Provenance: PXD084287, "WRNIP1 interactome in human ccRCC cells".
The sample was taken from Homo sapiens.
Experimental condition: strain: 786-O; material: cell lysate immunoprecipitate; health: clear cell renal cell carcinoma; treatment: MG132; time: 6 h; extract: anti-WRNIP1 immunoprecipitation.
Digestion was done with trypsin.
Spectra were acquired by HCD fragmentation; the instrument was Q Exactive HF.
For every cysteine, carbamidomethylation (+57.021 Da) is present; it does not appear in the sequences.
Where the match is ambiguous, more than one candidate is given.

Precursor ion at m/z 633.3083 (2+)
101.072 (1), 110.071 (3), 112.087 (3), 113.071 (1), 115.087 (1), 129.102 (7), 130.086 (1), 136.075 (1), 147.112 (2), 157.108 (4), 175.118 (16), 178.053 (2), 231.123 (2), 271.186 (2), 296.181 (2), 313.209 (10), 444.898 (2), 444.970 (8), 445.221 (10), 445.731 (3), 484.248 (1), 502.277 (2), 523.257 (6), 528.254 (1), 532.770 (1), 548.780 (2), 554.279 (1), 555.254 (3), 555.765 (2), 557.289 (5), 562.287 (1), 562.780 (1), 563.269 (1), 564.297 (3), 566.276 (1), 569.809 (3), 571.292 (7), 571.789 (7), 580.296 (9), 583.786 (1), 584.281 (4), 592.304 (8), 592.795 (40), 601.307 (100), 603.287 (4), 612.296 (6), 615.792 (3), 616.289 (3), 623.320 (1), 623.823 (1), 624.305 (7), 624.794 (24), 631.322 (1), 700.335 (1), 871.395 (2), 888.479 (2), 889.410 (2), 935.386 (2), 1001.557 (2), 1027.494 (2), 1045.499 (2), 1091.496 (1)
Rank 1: RREEEM(+15.99)MIR
Probability correct: 60%
Also possible: RREEEMM(+15.99)IR (confidence 35%)
The site of the modification is ambiguous.
Taxon: Homo sapiens
What each peak is, taking the likeliest candidate:
  175.118 y(1)
  566.276 y(4)
  555.254 y(8)^2
  313.209 b(2)
  571.292 b(4)
  700.335 b(5)
  1091.496 b(8)
  157.108 y(1)-H2O
  502.277 y(4)-CH4SO
  631.322 y(5)-CH4SO
  889.410 y(7)-CH4SO
  935.386 y(7)-H2O
  1045.499 y(8)-CH4SO
  523.257 y(8)-CH4SO^2
  296.181 b(2)-NH3
  1027.494 b(8)-CH4SO
  601.307 precursor-CH4SO^2
  624.305 precursor-H2O^2
  624.794 precursor-NH3^2
  112.087 R-NH3 immonium